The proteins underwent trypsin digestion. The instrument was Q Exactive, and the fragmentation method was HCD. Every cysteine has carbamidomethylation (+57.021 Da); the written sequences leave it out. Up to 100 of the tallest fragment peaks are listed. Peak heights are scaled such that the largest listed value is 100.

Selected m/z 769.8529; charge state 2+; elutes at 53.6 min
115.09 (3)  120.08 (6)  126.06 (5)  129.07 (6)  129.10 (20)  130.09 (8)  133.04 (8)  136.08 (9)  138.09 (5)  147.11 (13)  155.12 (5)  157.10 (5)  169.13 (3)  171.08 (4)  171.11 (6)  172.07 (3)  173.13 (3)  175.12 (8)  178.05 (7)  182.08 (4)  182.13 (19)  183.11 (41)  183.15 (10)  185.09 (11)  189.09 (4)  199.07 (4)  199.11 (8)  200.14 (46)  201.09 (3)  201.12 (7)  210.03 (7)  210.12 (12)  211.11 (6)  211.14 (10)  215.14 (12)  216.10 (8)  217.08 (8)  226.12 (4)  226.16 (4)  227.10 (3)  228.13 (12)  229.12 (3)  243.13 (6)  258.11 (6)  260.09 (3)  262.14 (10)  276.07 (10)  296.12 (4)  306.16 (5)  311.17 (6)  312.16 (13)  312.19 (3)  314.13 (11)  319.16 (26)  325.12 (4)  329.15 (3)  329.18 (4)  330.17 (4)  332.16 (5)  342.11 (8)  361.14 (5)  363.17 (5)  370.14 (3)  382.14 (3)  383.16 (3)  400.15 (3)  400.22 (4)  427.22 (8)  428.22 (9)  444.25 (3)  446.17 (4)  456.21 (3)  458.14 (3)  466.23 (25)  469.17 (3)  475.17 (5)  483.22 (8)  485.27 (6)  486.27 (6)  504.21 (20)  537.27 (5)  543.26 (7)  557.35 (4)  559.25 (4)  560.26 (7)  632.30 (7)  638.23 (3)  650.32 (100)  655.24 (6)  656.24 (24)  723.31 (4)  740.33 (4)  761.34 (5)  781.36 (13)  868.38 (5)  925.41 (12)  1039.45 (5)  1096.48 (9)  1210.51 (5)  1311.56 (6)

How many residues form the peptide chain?
Number of residues: 15.

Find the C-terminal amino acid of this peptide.
Lysine (K).

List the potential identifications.
QVTNGNGSMP[+15.9949]AFGDK
Est. probability: 0.95
Could also be: nothing close

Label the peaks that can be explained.
y6: 650.32
a2: 200.14
int. VT-18: 183.11
y3: 319.16
y4: 466.23
int. P[+15.9949]AFGD: 504.21
y1-18: 129.10
b3-17: 312.16
y7: 781.36
y1: 147.11
b2: 228.13
y9: 925.41
b2-18: 210.12
int. P[+15.9949]A: 185.09
y2: 262.14
y11: 1096.48
b5-17: 483.22
int. TN: 216.10
y1-17: 130.09
y6-18: 632.30
int. VT: 201.12
y13: 1311.56
imm(F): 120.08
b3-18: 311.17
b2-17: 211.11
y8: 868.38
int. P[+15.9949]A-28: 157.10
prec-17(2+): 761.34
y12: 1210.51
y5: 537.27
y10: 1039.45
int. P[+15.9949]AF: 332.16
b3: 329.18
b8-18: 740.33
int. NG: 172.07
int. VT-28: 173.13

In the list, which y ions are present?
y1, y2, y3, y4, y5, y6, y7, y8, y9, y10, y11, y12 and y13.

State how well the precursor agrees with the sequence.
theoretical_mz=769.8488; error=+5.3 ppm.